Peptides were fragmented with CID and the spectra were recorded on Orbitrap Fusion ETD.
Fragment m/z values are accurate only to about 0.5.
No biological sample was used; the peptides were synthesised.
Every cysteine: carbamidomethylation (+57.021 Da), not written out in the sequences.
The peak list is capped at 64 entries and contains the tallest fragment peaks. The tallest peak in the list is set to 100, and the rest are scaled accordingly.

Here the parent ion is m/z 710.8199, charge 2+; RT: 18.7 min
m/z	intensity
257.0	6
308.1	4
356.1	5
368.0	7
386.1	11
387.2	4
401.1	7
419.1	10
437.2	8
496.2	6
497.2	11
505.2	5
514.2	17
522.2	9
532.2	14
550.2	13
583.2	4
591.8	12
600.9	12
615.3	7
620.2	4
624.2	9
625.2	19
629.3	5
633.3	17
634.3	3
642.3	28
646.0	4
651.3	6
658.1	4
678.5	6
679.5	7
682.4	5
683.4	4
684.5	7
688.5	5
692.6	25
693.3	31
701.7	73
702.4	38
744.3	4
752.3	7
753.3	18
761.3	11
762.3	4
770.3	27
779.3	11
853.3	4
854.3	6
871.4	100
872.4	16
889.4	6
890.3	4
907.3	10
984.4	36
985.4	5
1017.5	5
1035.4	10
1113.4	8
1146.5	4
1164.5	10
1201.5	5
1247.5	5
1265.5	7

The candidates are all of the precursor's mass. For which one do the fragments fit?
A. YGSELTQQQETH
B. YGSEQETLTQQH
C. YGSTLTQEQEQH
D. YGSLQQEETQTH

Best fit: A
Matched b and y ions by option: 19 for A, 7 for B, 6 for C and 10 for D.

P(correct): 99%
Marked peaks: y7 at 871.4 | p-18^2 at 701.7 | y8 at 984.4 | y5 at 642.3 | y6 at 770.3 | y5-17 at 625.2 | y6-17 at 753.3 | b6-18 at 633.3 | y4 at 514.2 | y7 M+1 at 872.4 | b5-18 at 532.2 | b5 at 550.2 | y10-18^2 at 591.8 | y10^2 at 600.9 | y4-17 at 497.2 | y3 at 386.1 | b7 at 779.3 | b7-18 at 761.3 | b8 at 907.3 | b4-18 at 419.1 | b9 at 1035.4 | b10 at 1164.5 | y5-18 at 624.2 | a5 at 522.2 | b4 at 437.2 | y9 at 1113.4 | y3-18 at 368.0 | y6-18 at 752.3 | b11 at 1265.5 | y4-18 at 496.2 | b6 at 651.3 | y2 at 257.0 | y7-17 at 854.3 | b8-18 at 889.4 | y8 M+1 at 985.4 | b11-18 at 1247.5 | b9-18 at 1017.5 | y11^2 at 629.3 | b3 at 308.1 | y3 M+1 at 387.2 | y7-18 at 853.3 | b10-18 at 1146.5 | b6-18 M+1 at 634.3